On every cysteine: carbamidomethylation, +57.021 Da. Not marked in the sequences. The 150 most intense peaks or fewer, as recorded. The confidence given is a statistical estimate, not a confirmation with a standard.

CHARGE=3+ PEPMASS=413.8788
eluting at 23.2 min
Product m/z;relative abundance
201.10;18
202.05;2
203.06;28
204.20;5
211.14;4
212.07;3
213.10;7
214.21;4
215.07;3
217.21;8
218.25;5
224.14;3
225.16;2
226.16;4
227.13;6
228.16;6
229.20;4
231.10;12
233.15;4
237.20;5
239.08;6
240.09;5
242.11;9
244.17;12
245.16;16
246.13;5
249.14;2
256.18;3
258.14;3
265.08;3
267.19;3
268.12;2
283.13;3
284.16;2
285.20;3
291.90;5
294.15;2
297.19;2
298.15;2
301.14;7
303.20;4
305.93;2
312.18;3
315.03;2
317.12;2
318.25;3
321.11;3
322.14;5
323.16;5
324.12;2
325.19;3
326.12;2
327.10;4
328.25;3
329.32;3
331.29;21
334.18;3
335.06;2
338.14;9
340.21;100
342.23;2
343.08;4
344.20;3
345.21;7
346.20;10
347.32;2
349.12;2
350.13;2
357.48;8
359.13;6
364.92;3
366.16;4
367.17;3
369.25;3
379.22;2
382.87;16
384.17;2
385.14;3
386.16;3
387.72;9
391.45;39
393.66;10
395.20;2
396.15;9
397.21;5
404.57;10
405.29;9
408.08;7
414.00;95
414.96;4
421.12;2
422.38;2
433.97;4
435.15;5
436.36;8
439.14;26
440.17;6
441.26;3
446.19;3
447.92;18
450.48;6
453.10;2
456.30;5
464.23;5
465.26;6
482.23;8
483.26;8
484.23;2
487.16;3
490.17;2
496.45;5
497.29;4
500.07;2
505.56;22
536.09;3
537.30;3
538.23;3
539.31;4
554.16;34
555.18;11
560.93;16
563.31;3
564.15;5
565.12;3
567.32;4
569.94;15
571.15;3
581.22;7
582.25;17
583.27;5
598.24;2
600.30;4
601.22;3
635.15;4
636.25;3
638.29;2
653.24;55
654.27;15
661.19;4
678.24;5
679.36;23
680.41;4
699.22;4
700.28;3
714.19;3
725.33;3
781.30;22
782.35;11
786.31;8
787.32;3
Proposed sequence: TEDIKVDTYR, probability 0.99
PTMs: none
Formula: C53H86N14O20
Calculated monoisotopic mass: 1238.6143 Da
Error: +0.2 ppm
Intensity explained: 27%
Bonds covered: 8 of 9
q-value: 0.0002
Protein match: Peptide chain release factor 2 (prfB, P28367)
Residues: 235-244
Taxon: Bacillus subtilis
Explained peaks:
a2+ 203.06
b2+ 231.10
y2+ 338.14
b3+ 346.20
y6++ 391.45
y3+ 439.14
y3+ 13C 440.17
y7++ 447.92
y4+ 554.16
y4+ 13C 555.18
y9++ 569.94
y5+ 653.24
y5+ 13C 654.27
y6+ 781.30
y6+ 13C 782.35

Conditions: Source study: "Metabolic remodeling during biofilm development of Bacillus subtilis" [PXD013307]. The sample was obtained from Bacillus subtilis subsp. subtilis NCIB 3610 = ATCC 6051 = DSM 10. The sample: strain: NCIB 3610; material: pellicle biofilm cells; time: 32 h. The proteins were cleaved with trypsin. Ions fragmented via HCD. Low-resolution MS/MS; allow 0.5 m/z on fragment masses.